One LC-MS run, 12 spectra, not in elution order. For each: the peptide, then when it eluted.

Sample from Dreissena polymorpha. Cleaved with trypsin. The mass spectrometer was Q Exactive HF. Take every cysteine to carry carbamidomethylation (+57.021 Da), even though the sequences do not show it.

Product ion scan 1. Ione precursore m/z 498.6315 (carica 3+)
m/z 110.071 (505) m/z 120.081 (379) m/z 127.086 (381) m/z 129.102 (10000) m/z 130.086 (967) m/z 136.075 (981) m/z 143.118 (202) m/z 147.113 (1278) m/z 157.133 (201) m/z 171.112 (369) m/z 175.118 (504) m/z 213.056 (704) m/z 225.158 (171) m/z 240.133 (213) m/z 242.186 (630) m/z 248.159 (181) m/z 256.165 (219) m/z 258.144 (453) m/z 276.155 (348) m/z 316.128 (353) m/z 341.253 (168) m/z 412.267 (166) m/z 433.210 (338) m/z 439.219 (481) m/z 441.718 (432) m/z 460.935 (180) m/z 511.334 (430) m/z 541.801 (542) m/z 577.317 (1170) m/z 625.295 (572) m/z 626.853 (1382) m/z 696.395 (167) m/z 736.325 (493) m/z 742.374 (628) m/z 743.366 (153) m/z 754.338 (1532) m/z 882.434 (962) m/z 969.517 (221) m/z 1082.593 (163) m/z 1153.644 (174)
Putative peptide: IKVALARPPGENTK, 0.99
Explained peaks:
129.102,y1-H2O
130.086,y1-NH3
147.113,y1
225.158,b2-NH3
242.186,b2
248.159,y2
256.165,internal ALA
341.253,b3
412.267,internal ALAR
460.935,y13(3+)
541.801,y10(2+)
577.317,y11(2+)
626.853,y12(2+)
742.374,y7
969.517,y9
1082.593,y10
1153.644,y11
RT: 28.6 min

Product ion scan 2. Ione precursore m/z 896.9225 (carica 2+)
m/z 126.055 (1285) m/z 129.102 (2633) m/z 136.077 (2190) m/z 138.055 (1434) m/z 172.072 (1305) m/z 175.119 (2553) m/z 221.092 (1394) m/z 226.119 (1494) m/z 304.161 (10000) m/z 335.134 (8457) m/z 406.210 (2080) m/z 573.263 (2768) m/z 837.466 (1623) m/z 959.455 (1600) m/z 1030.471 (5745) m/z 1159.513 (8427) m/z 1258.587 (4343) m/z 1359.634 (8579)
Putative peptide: YGNVTVEAEEKGPDER, 0.99
Explained peaks:
136.077,immonium Y
172.072,internal GN
175.119,y1
221.092,b2
304.161,y2
335.134,b3
573.263,y5
1030.471,y9
1159.513,y10
1258.587,y11
1359.634,y12
RT: 31.1 min

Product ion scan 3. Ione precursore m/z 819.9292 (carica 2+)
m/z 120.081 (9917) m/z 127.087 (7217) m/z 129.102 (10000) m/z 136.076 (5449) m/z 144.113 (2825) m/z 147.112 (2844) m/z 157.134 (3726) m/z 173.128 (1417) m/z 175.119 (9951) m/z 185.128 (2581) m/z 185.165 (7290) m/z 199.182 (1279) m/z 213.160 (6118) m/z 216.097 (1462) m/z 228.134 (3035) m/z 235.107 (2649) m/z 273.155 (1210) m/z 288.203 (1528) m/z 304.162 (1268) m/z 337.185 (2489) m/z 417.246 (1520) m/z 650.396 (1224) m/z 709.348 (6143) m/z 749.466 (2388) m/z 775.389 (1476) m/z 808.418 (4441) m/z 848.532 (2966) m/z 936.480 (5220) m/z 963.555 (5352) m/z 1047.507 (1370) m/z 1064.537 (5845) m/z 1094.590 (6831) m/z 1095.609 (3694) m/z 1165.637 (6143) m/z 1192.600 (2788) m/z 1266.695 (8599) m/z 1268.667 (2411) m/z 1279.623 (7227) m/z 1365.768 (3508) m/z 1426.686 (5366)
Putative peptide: VLFSQQQVYELER, 0.99
Explained peaks:
120.081,immonium F
136.076,immonium Y
175.119,y1
185.165,a2
213.160,b2
216.097,internal SQ
228.134,internal QV
235.107,internal FS
304.162,y2
417.246,y3
709.348,y5
808.418,y6
936.480,y7
1047.507,y8-NH3
1064.537,y8
1192.600,y9
1279.623,y10
1426.686,y11
RT: 66.3 min

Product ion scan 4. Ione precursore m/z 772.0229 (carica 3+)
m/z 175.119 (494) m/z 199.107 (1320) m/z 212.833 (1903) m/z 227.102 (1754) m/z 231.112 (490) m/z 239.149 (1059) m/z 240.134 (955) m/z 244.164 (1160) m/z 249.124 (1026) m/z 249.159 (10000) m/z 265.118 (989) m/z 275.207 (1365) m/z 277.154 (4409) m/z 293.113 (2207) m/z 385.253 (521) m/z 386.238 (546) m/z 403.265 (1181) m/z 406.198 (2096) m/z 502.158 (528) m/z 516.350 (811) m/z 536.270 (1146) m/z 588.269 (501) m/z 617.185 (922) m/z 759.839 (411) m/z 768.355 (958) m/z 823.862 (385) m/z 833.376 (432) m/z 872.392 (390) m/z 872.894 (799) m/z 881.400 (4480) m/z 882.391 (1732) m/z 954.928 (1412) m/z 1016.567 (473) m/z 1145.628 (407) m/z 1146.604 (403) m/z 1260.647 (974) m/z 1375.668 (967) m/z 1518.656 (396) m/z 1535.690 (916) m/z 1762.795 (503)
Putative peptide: IYEFPECDDEEENKIQKK, 0.99
Explained peaks:
199.107,internal PE-CO
227.102,internal PE
249.159,a2
265.118,internal YE-CO
275.207,y2
277.154,b2
293.113,internal YE
385.253,y3-H2O
386.238,y3-NH3
403.265,y3
406.198,b3
502.158,internal PECD
516.350,y4
617.185,internal PECDD
759.839,y12-NH3(2+)
768.355,y12(2+)
823.862,y13-H2O(2+)
872.392,y14-H2O(2+)
872.894,y14-NH3(2+)
881.400,y14(2+)
954.928,y15(2+)
1016.567,y8
1145.628,y9
1260.647,y10
1375.668,y11
1518.656,y12-NH3
1535.690,y12
RT: 39.3 min

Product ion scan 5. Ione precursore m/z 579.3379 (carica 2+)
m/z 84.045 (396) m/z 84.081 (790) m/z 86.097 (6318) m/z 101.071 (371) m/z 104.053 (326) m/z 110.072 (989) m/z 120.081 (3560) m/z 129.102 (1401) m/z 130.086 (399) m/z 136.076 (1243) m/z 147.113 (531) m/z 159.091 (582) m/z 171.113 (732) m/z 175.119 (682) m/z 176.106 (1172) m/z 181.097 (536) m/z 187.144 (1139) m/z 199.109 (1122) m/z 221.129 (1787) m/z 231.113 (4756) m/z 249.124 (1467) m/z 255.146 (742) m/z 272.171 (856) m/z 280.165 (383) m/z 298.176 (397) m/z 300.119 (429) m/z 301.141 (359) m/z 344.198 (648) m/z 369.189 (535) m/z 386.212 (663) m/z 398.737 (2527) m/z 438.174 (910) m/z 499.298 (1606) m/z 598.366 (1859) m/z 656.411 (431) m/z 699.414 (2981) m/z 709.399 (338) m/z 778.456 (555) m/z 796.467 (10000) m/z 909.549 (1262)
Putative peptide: FTLPTVLNPR, 0.99
Explained peaks:
86.097,immonium L/I
120.081,immonium F
171.113,internal PT-CO
175.119,y1
181.097,internal PT-H2O
199.109,internal PT
221.129,a2
231.113,b2-H2O
249.124,b2
255.146,y2-NH3
272.171,y2
280.165,internal PTV-H2O
298.176,internal PTV
344.198,b3-H2O
369.189,y3-NH3
386.212,y3
398.737,y7(2+)
499.298,y4
598.366,y5
699.414,y6
778.456,y7-H2O
796.467,y7
909.549,y8
RT: 71.1 min

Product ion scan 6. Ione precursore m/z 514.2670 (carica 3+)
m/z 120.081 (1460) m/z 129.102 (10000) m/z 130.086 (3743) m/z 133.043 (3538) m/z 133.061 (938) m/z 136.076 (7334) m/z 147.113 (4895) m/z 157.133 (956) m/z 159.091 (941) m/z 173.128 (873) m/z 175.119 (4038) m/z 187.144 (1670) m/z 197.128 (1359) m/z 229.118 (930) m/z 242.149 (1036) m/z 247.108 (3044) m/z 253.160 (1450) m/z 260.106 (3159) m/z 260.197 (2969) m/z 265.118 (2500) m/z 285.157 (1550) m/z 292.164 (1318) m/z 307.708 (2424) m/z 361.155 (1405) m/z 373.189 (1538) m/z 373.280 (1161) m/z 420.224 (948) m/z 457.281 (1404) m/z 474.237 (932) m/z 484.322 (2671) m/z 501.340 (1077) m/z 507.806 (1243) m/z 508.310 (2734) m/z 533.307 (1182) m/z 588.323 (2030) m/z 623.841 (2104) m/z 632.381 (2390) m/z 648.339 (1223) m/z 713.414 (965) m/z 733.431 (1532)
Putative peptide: YKGAIDCTMQILK, 0.99
Explained peaks:
129.102,y1-H2O
130.086,y1-NH3
133.043,immonium C(cam)
136.076,immonium Y
147.113,y1
187.144,y3(2+)
242.149,internal GAI
260.197,y2
292.164,b2
361.155,internal TMQ
373.189,internal MQI
373.280,y3
420.224,b4
474.237,internal TMQI
501.340,y4
533.307,b5
632.381,y5
648.339,b6
733.431,y6
RT: 52.7 min

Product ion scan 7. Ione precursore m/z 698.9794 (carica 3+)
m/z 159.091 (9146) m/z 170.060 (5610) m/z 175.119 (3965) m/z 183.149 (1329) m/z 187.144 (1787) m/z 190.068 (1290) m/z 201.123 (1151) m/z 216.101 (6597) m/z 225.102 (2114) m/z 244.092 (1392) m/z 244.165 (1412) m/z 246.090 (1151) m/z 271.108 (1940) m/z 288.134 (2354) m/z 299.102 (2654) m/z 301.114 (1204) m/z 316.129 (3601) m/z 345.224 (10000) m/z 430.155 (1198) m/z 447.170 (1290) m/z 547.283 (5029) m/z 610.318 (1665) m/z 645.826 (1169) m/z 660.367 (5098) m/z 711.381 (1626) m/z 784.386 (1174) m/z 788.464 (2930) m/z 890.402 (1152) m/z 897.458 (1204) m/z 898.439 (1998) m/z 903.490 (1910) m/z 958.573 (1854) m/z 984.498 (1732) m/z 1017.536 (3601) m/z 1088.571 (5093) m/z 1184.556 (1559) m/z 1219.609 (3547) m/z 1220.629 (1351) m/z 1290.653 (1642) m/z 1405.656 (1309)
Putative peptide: WEMNEDAMANDKLSDGIR, 0.99
Explained peaks:
159.091,immonium W
175.119,y1
201.123,internal LS
244.092,internal NE
246.090,internal MN
288.134,a2
301.114,internal AND
316.129,b2
345.224,y3
430.155,internal NEDA
447.170,b3
547.283,y5
645.826,y12(2+)
660.367,y6
788.464,y7
890.402,y16(2+)
903.490,y8
1017.536,y9
1088.571,y10
1219.609,y11
1290.653,y12
RT: 57.4 min

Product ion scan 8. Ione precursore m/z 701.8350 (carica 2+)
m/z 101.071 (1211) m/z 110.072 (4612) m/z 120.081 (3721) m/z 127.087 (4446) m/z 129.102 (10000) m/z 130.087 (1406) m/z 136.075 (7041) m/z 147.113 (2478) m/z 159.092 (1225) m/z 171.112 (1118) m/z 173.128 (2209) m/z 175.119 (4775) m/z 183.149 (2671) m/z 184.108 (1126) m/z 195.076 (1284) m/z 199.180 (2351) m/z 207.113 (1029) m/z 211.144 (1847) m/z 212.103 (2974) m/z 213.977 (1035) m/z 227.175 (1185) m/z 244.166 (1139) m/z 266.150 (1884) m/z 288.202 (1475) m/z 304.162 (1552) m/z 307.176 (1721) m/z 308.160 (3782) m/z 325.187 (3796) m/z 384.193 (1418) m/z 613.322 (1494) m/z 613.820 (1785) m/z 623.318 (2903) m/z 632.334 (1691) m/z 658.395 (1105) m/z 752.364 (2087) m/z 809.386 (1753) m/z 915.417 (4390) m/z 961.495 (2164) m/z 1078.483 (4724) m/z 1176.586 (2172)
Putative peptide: NPLYYEGGNTFK, 0.99
Explained peaks:
120.081,immonium F
129.102,y1-H2O
130.087,y1-NH3
136.075,immonium Y
147.113,y1
183.149,internal PL-CO
184.108,a2
195.076,b2-NH3
211.144,internal PL
212.103,b2
307.176,b3-H2O
308.160,b3-NH3
325.187,b3
623.318,y6
915.417,y8
1078.483,y9
RT: 50.5 min

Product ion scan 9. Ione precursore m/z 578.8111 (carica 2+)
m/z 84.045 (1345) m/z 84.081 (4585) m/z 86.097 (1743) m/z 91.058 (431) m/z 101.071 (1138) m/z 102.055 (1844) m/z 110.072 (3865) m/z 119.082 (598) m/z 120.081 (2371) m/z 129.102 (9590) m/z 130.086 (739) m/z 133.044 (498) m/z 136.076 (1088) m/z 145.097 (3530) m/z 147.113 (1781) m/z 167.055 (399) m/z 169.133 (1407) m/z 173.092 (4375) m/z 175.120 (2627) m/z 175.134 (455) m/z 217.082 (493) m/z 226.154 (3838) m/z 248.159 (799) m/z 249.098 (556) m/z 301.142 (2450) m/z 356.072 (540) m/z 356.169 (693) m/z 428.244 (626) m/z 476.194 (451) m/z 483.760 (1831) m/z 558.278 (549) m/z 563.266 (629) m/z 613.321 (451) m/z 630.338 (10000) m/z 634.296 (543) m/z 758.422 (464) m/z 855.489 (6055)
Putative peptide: TAEPKPLNMR, 0.99
Explained peaks:
84.045,immonium E-H2O
84.081,immonium K-NH3
86.097,immonium L/I
102.055,immonium E
145.097,a2
173.092,b2
175.120,y1
226.154,internal PK
428.244,y7(2+)
483.760,y8-H2O(2+)
613.321,y5-NH3
630.338,y5
758.422,y6
855.489,y7
RT: 25.1 min

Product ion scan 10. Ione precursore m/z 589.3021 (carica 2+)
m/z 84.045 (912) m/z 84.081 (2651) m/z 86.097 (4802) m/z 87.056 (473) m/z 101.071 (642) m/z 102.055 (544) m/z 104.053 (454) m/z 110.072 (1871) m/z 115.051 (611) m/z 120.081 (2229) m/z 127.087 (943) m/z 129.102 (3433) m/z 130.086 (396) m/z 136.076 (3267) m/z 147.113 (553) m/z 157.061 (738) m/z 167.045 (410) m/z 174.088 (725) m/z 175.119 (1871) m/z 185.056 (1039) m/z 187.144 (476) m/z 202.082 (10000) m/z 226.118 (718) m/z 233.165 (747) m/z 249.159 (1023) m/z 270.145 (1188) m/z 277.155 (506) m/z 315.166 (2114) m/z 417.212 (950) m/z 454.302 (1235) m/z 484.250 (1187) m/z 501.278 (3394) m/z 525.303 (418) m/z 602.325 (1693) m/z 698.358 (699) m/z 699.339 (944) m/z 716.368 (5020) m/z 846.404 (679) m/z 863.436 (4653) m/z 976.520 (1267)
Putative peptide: SNLFNTPQTR, 0.99
Explained peaks:
84.045,immonium Q-NH3
86.097,immonium L/I
87.056,immonium N
101.071,immonium Q
120.081,immonium F
174.088,a2
175.119,y1
185.056,b2-NH3
202.082,b2
226.118,internal PQ
315.166,b3
484.250,y4-NH3
501.278,y4
602.325,y5
698.358,y6-H2O
699.339,y6-NH3
716.368,y6
846.404,y7-NH3
863.436,y7
976.520,y8
RT: 41.3 min

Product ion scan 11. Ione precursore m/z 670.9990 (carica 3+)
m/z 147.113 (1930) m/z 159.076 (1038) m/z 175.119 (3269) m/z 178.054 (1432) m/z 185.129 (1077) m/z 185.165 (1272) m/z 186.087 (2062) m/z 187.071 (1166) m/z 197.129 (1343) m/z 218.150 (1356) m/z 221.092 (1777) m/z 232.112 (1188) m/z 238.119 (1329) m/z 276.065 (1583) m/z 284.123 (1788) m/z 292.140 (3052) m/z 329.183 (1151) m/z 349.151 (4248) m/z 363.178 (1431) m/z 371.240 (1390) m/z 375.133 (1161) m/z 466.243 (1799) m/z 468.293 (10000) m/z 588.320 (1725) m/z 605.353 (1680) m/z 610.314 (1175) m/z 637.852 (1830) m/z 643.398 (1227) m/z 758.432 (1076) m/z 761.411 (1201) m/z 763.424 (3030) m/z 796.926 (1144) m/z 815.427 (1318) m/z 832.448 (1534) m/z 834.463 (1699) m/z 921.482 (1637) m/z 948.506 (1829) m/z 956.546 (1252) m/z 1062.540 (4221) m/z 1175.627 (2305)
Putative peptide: YGQIDCVINNAGTHPPVR, 0.99
Explained peaks:
159.076,internal GT
175.119,y1
186.087,internal GQ
197.129,internal PV
221.092,b2
276.065,internal DC
349.151,b3
371.240,y3
375.133,internal DCV
466.243,y9-NH3(2+)
468.293,y4
588.320,y11(2+)
605.353,y5
637.852,y12(2+)
763.424,y7
834.463,y8
948.506,y9
1062.540,y10
1175.627,y11
RT: 48.9 min

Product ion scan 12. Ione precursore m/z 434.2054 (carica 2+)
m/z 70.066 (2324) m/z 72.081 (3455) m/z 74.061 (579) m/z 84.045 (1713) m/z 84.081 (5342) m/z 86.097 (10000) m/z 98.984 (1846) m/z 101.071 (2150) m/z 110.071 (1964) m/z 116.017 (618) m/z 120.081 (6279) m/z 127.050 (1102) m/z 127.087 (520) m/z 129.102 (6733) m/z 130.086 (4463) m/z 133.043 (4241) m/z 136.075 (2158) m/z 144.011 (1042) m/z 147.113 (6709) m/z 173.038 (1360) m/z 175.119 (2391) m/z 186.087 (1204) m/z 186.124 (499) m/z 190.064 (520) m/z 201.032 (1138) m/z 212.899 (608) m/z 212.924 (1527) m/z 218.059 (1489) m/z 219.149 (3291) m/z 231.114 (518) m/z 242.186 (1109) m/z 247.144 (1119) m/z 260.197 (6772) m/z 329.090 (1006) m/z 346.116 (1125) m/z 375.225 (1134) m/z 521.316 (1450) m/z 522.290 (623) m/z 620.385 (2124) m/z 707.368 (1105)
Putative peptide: CGQFDLK, 0.99
Explained peaks:
84.045,immonium Q-NH3
84.081,immonium K-NH3
86.097,immonium L/I
101.071,immonium Q
120.081,immonium F
129.102,y1-H2O
130.086,y1-NH3
133.043,a1
147.113,y1
186.087,internal GQ
190.064,a2
218.059,b2
242.186,y2-H2O
260.197,y2
329.090,b3-NH3
346.116,b3
375.225,y3
522.290,y4
707.368,y6
RT: 34.6 min